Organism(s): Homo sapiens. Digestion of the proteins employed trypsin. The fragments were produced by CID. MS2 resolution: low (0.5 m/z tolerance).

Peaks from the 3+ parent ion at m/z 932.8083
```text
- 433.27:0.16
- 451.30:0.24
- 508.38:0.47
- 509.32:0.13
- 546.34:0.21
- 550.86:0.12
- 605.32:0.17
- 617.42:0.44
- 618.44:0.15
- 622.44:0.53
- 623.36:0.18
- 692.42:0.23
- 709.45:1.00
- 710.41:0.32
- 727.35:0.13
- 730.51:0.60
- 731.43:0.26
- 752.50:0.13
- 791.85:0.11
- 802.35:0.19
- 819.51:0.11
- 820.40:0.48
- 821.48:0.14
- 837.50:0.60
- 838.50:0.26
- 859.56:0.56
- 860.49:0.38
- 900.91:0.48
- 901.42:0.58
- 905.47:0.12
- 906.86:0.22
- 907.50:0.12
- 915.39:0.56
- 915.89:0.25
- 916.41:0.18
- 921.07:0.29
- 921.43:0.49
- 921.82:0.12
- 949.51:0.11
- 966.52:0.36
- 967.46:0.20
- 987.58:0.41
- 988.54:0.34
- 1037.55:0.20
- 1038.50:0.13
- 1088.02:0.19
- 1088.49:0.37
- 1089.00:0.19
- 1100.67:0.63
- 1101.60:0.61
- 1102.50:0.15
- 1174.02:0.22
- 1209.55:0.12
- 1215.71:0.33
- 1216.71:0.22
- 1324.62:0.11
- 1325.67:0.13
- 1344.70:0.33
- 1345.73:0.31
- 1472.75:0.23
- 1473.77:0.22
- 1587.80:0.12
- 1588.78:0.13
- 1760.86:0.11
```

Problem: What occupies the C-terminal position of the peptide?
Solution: K (lysine).

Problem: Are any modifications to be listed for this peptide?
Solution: Reportable modification: yes; a TMTpro tag on the N-terminus and a TMTpro tag on K20.

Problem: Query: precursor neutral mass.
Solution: Take the m/z, subtract 1.00728, multiply what remains by 3, and you get 2795.403 Da.

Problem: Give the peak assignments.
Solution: 451.30 [y1], 508.38 [y2], 622.44 [y3], 709.45 [y4], 837.50 [y5], 966.52 [y6], 1037.55 [y7], 1209.55 [y9], 1324.62 [y10], 791.85 [y12++], 905.47 [y14++], 433.27 [b1], 546.34 [b2], 617.42 [b3], 730.51 [b4], 859.56 [b5], 987.58 [b6], 1100.67 [b7], 550.86 [b7++], 1215.71 [b8], 1344.70 [b9], 1472.75 [b10], 1587.80 [b11], 915.89 [b14++], 1088.49 [b17++], 692.42 [y4-NH3], 819.51 [y5-H2O], 949.51 [y6-NH3], 605.32 [y9++ or y3-NH3], 509.32 [y2 iso1], 618.44 [b3 iso1], 623.36 [y3 iso1], 710.41 [y4 iso1], 731.43 [b4 iso1], 838.50 [y5 iso1], 860.49 [b5 iso1], 967.46 [y6 iso1], 1038.50 [y7 iso1], 1216.71 [b8 iso1], 1345.73 [b9 iso1], 1473.77 [b10 iso1], 1588.78 [b11 iso1]

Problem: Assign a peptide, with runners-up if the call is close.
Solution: (+304.21)-QLALEQLDEQDGDAEQSNGK(+304.21) - almost certain

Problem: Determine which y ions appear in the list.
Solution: y1, y2, y3, y4, y5, y6, y7, y9, y10, y12 and y14.

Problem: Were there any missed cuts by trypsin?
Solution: No missed sites.